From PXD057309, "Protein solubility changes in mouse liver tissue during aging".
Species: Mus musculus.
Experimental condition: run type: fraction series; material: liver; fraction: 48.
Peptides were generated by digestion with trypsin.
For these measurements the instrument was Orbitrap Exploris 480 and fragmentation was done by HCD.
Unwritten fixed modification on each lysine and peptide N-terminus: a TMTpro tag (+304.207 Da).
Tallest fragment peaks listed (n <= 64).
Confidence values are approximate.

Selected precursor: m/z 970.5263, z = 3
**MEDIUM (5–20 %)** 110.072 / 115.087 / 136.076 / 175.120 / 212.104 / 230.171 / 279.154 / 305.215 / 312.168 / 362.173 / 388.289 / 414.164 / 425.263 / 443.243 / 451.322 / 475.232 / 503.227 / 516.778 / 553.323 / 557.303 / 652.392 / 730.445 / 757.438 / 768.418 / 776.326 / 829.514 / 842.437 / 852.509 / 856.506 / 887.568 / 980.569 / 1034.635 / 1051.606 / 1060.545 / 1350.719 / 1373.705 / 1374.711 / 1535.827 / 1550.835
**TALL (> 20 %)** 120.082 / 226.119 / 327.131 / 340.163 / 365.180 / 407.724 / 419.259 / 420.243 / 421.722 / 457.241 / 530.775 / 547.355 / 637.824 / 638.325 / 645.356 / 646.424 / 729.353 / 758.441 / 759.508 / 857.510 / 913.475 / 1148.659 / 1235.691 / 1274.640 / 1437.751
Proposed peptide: NPELVPQNYISDSPAQSIVQHLR (confident, 99%)
Modifications: only the fixed ones; Calculated monoisotopic mass: 2908.5368 Da; Error: +7.0 ppm; Matched intensity: 38%; Cleavages seen: 16 of 22; Protein: von Willebrand factor A domain-containing protein 8 (Vwa8, Q8CC88); Position in protein: 71-93
Annotation: 175.120 = y1; 425.263 = y3; 553.323 = y4; 652.392 = y5; 852.509 = y7; 980.569 = y8; 1051.606 = y9; 1148.659 = y10; 1235.691 = y11; 1350.719 = y12; 1437.751 = y13; 1550.835 = y14; 419.259 = b1; 645.356 = b3; 758.441 = b4; 857.510 = b5; 730.445 = a4; 829.514 = a5; 340.163 = PQN internal; 503.227 = PQNY internal; 110.072 = immonium H; 136.076 = immonium Y; 305.215 = cleaved tag